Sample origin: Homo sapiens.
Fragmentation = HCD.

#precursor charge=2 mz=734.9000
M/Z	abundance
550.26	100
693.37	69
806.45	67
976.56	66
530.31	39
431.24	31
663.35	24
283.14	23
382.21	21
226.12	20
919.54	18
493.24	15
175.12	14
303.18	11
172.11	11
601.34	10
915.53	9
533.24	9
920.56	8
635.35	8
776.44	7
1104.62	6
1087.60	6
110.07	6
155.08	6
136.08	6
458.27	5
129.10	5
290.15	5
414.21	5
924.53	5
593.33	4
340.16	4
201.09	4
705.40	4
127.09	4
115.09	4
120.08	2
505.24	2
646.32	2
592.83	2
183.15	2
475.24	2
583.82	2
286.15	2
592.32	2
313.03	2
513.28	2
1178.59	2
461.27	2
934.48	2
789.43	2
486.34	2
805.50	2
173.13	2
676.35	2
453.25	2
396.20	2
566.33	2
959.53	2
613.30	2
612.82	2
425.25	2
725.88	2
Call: (pyro)-QVGPQGLLYVQQR
Chance of being right: 99%
Close rivals: n/a
Calculated monoisotopic mass: 1467.7834 Da
Explained intensity: 85%
From protein: Protein N-terminal asparagine amidohydrolase (NTAN1, Q96AB6)
Residues: 40-52
Protein's organism: Homo sapiens
Residues the ladder does not order: Q1-G3
Fragment matches: 127.09 [internal-GP-CO], 136.08 [Y immonium], 155.08 [internal-GP], 175.12 [y1], 226.12 [internal-PQ], 283.14 [internal-GPQ], 286.15 [y2-NH3], 303.18 [y2], 340.16 [internal-GPQG], 382.21 [internal-VGPQ], 414.21 [y3-NH3], 431.24 [y3], 475.24 [b5-H2O], 493.24 [b5], 513.28 [y4-NH3], 530.31 [y4], 533.24 [b6-NH3], 550.26 [b6], 592.83 [y10-NH3^2], 601.34 [y10^2], 635.35 [a7], 646.32 [b7-NH3], 663.35 [b7], 693.37 [y5], 776.44 [b8], 789.43 [y6-NH3], 806.45 [y6], 919.54 [y7], 959.53 [y8-NH3], 976.56 [y8], 1087.60 [y9-NH3], 1104.62 [y9]